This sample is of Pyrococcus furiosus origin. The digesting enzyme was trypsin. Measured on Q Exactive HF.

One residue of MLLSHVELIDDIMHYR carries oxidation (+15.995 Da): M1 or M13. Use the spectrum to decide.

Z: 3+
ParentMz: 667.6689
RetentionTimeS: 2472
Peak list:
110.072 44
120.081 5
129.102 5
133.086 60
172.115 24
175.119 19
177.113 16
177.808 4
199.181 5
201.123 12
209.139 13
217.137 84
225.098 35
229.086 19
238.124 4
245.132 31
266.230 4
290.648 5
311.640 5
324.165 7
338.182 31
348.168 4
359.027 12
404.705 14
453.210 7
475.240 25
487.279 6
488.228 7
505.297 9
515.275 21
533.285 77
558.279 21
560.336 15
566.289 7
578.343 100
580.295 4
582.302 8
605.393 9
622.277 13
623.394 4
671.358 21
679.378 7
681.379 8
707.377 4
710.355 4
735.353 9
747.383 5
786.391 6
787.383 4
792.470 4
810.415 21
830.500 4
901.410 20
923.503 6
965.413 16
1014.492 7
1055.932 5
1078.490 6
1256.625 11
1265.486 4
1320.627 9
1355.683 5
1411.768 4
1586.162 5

Site assignment: M13 (MLLSHVELIDDIM[Oxidation]HYR). The observation of b2 at 245.132, b7 at 810.415 and y7 at 965.413 is consistent with M13 and inconsistent with M1.

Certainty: near certain
Peak assignments:
| m/z | ion |
|---|---|
| 217.137 | a2 |
| 110.072 | imm H |
| 338.182 | y2 |
| 245.132 | b2 |
| 475.240 | y3 |
| 810.415 | b7 |
| 671.358 | y5-CH4SO |
| 558.279 | y4-CH4SO |
| 901.410 | y7-CH4SO |
| 175.119 | y1 |
| 965.413 | y7 |
| 622.277 | y4 |
| 1256.625 | y10-CH4SO |
| 735.353 | y5 |
| 1320.627 | y10 |
| 582.302 | b5 |
| 681.379 | b6 |
| 324.165 | int(SHV) |
| 1014.492 | y8-CH4SO |
| 453.210 | int(SHVE) |
| 923.503 | b8 |
| 1078.490 | y8 |
| 786.391 | y6-CH4SO |
| 311.640 | y4++ |
| 710.355 | y11++ |
| 238.124 | y3++ |